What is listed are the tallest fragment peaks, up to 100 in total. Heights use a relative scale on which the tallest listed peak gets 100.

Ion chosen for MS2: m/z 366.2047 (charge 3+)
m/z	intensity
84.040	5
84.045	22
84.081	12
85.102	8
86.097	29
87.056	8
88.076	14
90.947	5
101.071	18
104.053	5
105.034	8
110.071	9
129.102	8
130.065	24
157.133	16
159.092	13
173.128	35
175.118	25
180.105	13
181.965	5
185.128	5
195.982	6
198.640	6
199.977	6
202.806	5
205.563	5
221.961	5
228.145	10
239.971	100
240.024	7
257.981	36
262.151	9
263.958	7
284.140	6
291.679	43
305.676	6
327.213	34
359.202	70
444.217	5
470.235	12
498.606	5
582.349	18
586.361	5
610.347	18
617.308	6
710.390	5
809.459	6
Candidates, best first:
1. ARVPWQPSR (prob. 0.99)
Calculated monoisotopic mass: 1095.5938 Da | Precursor mass error: -1.4 ppm | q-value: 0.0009 | Measured neutral mass: 1095.592 Da
Fragment matches: 84.045 [Imm-Q-17]; 101.071 [Imm-Q]; 159.092 [Imm-W]; 175.118 [y1]; 180.105 [y3^2]; 228.145 [b2]; 262.151 [y2]; 305.676 [b5^2]; 327.213 [b3]; 359.202 [y3]; 470.235 [y4-17]; 582.349 [a5]; 610.347 [b5]

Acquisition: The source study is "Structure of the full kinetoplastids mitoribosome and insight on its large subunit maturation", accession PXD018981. Species listed for the study: Leishmania tarentolae and Trypanosoma cruzi cruzi. Digest: trypsin. Tandem mass spectra were obtained on Q Exactive.